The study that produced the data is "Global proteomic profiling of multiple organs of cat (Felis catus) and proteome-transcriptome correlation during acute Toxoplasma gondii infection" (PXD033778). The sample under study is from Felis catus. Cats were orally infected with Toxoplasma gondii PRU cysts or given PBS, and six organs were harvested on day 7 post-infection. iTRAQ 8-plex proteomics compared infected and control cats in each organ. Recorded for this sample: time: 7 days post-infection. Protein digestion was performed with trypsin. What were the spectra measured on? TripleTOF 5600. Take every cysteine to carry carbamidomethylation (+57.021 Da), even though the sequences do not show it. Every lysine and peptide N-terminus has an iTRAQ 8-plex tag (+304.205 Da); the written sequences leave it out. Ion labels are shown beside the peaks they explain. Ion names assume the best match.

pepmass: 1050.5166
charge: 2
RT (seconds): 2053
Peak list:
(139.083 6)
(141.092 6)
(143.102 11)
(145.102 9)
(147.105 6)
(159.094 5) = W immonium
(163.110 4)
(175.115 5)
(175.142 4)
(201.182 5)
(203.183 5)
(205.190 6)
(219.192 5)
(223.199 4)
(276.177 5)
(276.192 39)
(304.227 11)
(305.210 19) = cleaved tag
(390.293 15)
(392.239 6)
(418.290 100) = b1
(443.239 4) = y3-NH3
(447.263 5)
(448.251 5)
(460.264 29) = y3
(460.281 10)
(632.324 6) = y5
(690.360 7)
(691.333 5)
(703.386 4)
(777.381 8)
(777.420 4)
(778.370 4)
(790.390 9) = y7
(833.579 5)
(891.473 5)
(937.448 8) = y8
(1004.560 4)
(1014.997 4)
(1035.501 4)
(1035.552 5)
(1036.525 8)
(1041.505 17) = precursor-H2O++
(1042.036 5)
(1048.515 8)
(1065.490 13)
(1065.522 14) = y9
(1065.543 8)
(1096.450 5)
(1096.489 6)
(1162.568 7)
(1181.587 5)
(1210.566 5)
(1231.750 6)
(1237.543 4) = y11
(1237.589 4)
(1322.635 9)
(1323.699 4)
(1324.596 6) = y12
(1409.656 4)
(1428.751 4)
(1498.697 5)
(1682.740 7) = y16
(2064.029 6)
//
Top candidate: LPSSSSGDQFGTGDWVR, probability 0.99
Formula: C84[13C]7H138N25[15N]O31; Monoisotopic mass: 2099.0227 Da; Precursor mass error: -1.9 ppm; Explained intensity: 40%; Bonds covered: 8 of 16; Order taken from the database: P2-S5, G7-D8, G11-T12, G13-D14, W15-R17